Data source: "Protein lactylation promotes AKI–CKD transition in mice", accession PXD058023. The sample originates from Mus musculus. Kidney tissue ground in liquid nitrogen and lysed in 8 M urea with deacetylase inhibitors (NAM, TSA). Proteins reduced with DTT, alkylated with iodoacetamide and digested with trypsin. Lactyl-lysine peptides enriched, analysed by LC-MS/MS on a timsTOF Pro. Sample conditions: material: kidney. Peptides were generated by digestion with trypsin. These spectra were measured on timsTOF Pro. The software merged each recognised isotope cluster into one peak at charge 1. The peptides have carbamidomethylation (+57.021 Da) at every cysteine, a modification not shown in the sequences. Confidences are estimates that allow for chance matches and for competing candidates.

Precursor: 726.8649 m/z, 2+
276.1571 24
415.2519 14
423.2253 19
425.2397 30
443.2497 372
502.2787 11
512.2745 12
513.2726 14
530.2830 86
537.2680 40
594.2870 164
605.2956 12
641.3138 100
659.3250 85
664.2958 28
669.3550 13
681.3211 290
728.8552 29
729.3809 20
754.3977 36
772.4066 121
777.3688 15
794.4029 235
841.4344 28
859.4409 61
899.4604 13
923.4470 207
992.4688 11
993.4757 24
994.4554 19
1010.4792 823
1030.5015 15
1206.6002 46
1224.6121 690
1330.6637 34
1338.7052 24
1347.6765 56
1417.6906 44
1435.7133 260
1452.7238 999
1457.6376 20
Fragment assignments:
276.1571  y2 +EK
423.2253  y3 +F
537.2680  y4 +N
594.2870  y5 +G
681.3211  y6 +S
794.4029  y7 +L
923.4470  y8 +E
1010.4792  y9 +S
1224.6121  y10 +K(hib)
669.3550  y11++ +L
443.2497  b3 +DLK(hib)
530.2830  b4 +S
659.3250  b5 +E
772.4066  b6 +L
859.4409  b7 +S
1030.5015  b9 +GN
664.2958  y6-NH3
992.4688  y9-H2O
1206.6002  y10-H2O
425.2397  b3-H2O
512.2745  b4-H2O
641.3138  b5-H2O
754.3977  b6-H2O
841.4344  b7-H2O
415.2519  a3
1452.7238  p
First choice: DLK(hib)SELSGNFEK (very likely)
Theoretical neutral mass: 1451.7144 Da
Precursor error: +0.6 ppm
Matched intensity: 88%
From protein: Annexin A11 (Anxa11, P97384)
Position in protein: 251-262
Taxon: Mus musculus
Observed mass: 1451.715 Da
Residues the ladder does not order: E11-K12